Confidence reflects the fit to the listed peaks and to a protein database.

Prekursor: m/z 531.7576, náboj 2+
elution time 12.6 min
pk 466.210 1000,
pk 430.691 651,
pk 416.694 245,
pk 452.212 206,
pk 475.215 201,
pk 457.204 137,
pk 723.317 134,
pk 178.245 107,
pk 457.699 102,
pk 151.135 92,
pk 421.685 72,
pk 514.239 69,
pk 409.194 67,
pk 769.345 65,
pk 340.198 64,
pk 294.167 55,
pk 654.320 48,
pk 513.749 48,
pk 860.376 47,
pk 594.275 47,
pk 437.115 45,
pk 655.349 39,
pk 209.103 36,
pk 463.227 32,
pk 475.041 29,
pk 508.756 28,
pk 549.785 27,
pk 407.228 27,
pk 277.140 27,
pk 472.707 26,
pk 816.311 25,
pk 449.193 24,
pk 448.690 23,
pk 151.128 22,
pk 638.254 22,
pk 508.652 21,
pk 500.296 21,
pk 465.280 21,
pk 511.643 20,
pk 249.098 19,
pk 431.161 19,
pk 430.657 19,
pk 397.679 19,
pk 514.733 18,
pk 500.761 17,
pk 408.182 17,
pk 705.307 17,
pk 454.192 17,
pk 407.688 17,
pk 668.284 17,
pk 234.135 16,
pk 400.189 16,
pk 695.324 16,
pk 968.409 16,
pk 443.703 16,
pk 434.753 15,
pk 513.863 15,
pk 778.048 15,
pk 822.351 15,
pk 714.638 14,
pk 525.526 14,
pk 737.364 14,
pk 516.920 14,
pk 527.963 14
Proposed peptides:
1) HRDGQEHAL - 99%
Modifications: none
Formula: C43H67N17O15
Theoretical neutral mass: 1061.5003 Da
Cleavages seen: 6 of 8
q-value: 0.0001
Source protein: Disintegrin and metalloproteinase domain-containing protein 28 (ADAM28, Q9UKQ2)
Location: 147-155
Order taken from the database: G4-Q5, A8-L9
Fragment annotation: 209.10 (internal HA) | 277.14 (b2-17) | 294.17 (b2) | 340.20 (y3) | 409.19 (b3) | 421.69 (b7-18^2+) | 430.69 (b7^2+) | 449.19 (b4-17) | 457.20 (b8-18^2+) | 457.70 (b8-17^2+) | 463.23 (y8^2+) | 594.28 (b5) | 654.32 (y6) | 695.32 (a6) | 705.31 (b6-18) | 723.32 (b6) | 769.35 (y7) | 860.38 (b7)

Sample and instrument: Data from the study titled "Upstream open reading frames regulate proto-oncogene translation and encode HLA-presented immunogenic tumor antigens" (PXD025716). The sample is from Homo sapiens. Proteolytic digestion was not part of the sample preparation. Fragmentation mode: CID.